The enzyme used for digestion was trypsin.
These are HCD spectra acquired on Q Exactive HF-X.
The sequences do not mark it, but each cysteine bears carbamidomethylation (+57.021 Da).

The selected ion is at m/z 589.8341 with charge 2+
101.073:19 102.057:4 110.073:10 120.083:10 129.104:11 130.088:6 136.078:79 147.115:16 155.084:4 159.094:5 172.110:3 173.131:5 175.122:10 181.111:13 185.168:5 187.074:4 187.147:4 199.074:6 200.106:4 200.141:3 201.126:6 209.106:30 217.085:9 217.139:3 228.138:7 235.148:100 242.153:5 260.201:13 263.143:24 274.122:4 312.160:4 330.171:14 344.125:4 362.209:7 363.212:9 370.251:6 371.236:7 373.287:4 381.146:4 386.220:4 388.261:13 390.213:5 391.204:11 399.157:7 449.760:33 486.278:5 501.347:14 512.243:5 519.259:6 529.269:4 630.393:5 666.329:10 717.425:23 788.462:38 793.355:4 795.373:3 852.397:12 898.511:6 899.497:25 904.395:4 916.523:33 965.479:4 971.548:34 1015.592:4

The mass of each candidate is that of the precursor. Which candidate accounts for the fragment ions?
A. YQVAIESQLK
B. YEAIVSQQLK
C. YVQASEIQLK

YVQASEIQLK, choice C. The counts of b and y ions that match are 7 for A, 4 for B and 11 for C.

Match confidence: 99%
Ion assignments: immonium Q = 101.073, immonium E = 102.057, y1-H2O = 129.104, y1-NH3 = 130.088, immonium Y = 136.078, y1 = 147.115, internal QA-CO = 172.110, internal SE-H2O = 199.074, internal QA = 200.106, internal VQ-CO = 200.141, internal SE = 217.085, internal VQ = 228.138, a2 = 235.148, internal IQ = 242.153, y2 = 260.201, b2 = 263.143, internal SEI-H2O = 312.160, internal SEI = 330.171, a3 = 363.212, y3-H2O = 370.251, y3-NH3 = 371.236, y7-NH3^2+ = 386.220, y3 = 388.261, b3 = 391.204, y8-H2O^2+ = 449.760, y4 = 501.347, y5 = 630.393, y6 = 717.425, y7 = 788.462, y8-H2O = 898.511, y8-NH3 = 899.497, y8 = 916.523, y9 = 1015.592